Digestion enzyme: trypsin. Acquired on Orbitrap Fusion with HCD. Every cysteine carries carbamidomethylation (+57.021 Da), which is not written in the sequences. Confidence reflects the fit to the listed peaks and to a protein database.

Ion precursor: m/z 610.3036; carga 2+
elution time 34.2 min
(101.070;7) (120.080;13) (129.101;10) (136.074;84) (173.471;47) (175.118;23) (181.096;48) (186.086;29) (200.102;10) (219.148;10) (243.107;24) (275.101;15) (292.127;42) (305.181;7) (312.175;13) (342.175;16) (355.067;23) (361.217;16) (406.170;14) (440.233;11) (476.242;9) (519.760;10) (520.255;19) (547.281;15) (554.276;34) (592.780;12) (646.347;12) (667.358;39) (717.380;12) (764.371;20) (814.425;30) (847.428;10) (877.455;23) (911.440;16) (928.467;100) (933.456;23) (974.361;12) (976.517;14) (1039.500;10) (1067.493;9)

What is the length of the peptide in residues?
9 amino acid residues.

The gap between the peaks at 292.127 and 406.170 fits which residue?
A difference of 114.043 is observed; it matches asparagine (N), residue mass 114.043.

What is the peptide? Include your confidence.
YQNFLNQHR, very strong

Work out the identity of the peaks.
101.070: imm. Q, 120.080: imm. F, 136.074: imm. Y, 175.118: y1, 243.107: int(QN), 275.101: b2-NH3, 292.127: b2, 312.175: y2, 406.170: b3, 440.233: y3, 520.255: y8-NH3^2+, 554.276: y4, 667.358: y5, 814.425: y6, 911.440: y7-NH3, 928.467: y7, 1039.500: y8-NH3